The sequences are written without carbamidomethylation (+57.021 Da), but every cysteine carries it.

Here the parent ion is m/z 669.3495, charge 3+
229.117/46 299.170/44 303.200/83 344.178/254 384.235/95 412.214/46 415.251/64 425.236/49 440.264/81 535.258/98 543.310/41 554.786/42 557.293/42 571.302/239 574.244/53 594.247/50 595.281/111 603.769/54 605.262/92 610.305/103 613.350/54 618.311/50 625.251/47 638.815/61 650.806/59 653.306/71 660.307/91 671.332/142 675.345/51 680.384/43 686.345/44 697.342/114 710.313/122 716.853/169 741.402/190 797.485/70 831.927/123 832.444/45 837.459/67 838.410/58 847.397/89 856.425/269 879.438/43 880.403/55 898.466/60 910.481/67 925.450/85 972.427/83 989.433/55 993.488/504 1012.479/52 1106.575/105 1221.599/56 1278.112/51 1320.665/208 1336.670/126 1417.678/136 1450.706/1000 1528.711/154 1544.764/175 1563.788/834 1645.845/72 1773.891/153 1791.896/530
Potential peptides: {"TIEVIGGTELHDAVMHGVK": 0.99}
Bonds covered: 14 of 18; Precursor neutral mass: 2005.027 Da; Order taken from the database: T1-I2, G7-T8, G17-K19
Ions assigned:
303.200 → y3
440.264 → y4
571.302 → y5
741.402 → y7
856.425 → y8
993.488 → y9
1106.575 → y10
618.311 → y11++
697.342 → y13++
1450.706 → y14
1563.788 → y15
831.927 → y16++
1791.896 → y17
344.178 → b3
613.350 → b6
1336.670 → b13
838.410 → y8-H2O
716.853 → y14-H2O++
1645.845 → y16-NH3
1773.891 → y17-H2O
425.236 → b4-H2O
229.117 → int EV

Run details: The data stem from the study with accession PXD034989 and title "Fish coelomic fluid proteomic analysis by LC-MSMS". Protein digestion was performed with trypsin. MS used: timsTOF Pro.